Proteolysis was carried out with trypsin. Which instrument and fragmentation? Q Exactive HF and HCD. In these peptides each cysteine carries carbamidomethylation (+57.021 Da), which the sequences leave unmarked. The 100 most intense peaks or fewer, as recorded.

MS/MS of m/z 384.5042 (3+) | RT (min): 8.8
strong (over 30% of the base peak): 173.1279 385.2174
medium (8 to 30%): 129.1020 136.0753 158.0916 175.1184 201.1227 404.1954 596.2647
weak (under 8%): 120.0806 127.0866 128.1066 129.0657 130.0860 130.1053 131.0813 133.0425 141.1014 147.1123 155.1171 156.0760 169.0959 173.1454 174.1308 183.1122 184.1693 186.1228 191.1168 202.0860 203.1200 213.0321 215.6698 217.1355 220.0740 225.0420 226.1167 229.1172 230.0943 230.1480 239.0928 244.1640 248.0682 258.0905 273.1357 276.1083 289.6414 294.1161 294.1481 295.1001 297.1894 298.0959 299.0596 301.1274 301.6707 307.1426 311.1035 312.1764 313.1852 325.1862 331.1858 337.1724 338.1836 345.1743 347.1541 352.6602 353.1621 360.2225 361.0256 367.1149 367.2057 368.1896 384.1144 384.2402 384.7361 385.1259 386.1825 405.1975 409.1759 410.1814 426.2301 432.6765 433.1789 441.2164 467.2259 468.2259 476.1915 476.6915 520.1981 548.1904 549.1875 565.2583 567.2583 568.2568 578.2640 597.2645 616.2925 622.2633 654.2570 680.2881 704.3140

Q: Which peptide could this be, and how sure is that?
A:
#1 TVSCHYPCK - 99%

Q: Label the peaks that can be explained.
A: 129.1020 y1-H2O; 130.0860 y1-NH3; 130.1053 y1-H2O 13C; 133.0425 imm(C(cam)); 136.0753 imm(Y); 147.1123 y1; 173.1279 a2; 174.1308 a2 13C; 183.1122 b2-H2O; 201.1227 b2; 307.1426 y2; 352.6602 y5++; 353.1621 y5++ 13C; 367.1149 internal SCH-H2O; 385.1259 internal SCH; 386.1825 y3-H2O; 404.1954 y3; 405.1975 y3 13C; 432.6765 y6++; 433.1789 y6++ 13C; 476.1915 y7++; 476.6915 y7++ 13C; 548.1904 internal SCHY; 567.2583 y4; 568.2568 y4 13C; 704.3140 y5

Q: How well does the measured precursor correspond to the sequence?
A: Since the calculated m/z is 384.5039, the error works out to +0.7 ppm.

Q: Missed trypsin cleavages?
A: Zero.

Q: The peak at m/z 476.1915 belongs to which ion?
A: The ion y7++ gives the peak at m/z 476.1915; it corresponds to the last 7 residues (SCHYPCK), charge 2+.